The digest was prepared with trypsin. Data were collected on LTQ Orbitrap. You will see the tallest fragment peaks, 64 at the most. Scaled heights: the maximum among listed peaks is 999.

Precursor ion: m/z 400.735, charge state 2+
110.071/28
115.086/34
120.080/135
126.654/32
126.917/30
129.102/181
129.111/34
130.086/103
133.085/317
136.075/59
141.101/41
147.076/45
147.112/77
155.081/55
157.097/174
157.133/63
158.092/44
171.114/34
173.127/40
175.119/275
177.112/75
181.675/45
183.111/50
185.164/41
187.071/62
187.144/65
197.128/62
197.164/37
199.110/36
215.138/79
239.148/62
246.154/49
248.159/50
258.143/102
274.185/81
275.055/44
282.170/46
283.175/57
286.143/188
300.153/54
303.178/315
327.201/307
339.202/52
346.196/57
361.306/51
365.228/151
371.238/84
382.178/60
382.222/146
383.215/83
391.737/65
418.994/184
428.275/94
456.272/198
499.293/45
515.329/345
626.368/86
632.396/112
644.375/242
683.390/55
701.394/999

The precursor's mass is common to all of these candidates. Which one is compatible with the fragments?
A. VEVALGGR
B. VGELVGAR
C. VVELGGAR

VGELVGAR, option B. Match counts for b and y ions: 2 for A, 8 for B and 4 for C.

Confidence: 99%
Peak assignments: a2 = 129.10; b2 = 157.10; y1-NH3 = 158.09; y1 = 175.12; int(GE) = 187.07; y2 = 246.15; a3 = 258.14; b3 = 286.14; int(GEL) = 300.15; y3 = 303.18; y5 = 515.33; y6-H2O = 626.37; y6 = 644.38; y7-H2O = 683.39; y7 = 701.39